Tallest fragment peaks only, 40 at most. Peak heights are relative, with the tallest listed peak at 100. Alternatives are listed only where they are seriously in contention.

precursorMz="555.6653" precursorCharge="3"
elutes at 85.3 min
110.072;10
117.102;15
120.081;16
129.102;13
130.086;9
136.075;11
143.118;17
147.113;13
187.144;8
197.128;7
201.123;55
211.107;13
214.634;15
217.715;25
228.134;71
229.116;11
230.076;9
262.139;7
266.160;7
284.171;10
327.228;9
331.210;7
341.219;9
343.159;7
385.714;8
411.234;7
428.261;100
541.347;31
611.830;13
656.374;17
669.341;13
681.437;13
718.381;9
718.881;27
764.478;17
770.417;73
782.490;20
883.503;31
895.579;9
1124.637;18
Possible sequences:
* GILRQITINDLPVGR 99%
Modified residues: none
Molecular formula: C73H129N23O21
Calculated monoisotopic mass: 1663.9733 Da
Intensity explained: 62%
Backbone bonds with an ion: 7 of 14
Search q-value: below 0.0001
Protein match: Peroxiredoxin-1 (Prdx1, P35700)
Protein positions: 137-151
Ion assignments:
110.072;10 unassigned
117.102;15 unassigned
120.081;16 unassigned
129.102;13 unassigned
130.086;9 unassigned
136.075;11 unassigned
143.118;17 a2
147.113;13 unassigned
187.144;8 unassigned
197.128;7 internal PV
201.123;55 unassigned
211.107;13 unassigned
214.634;15 y4++
217.715;25 unassigned
228.134;71 internal IN
229.116;11 unassigned
230.076;9 internal ND
262.139;7 unassigned
266.160;7 unassigned
284.171;10 unassigned
327.228;9 unassigned
331.210;7 y3
341.219;9 b6++
343.159;7 internal IND
385.714;8 y7++
411.234;7 y4-NH3
428.261;100 y4
541.347;31 y5
611.830;13 unassigned
656.374;17 y6
669.341;13 unassigned
681.437;13 b6
718.381;9 unassigned
718.881;27 unassigned
764.478;17 b7-H2O
770.417;73 y7
782.490;20 b7
883.503;31 y8
895.579;9 b8
1124.637;18 b10

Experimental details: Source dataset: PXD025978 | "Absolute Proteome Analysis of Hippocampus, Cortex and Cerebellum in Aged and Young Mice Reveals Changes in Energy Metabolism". The sample was sourced from Mus musculus. Enzyme used for proteolysis: trypsin. Fragmentation was carried out by HCD, with Q Exactive HF as the instrument.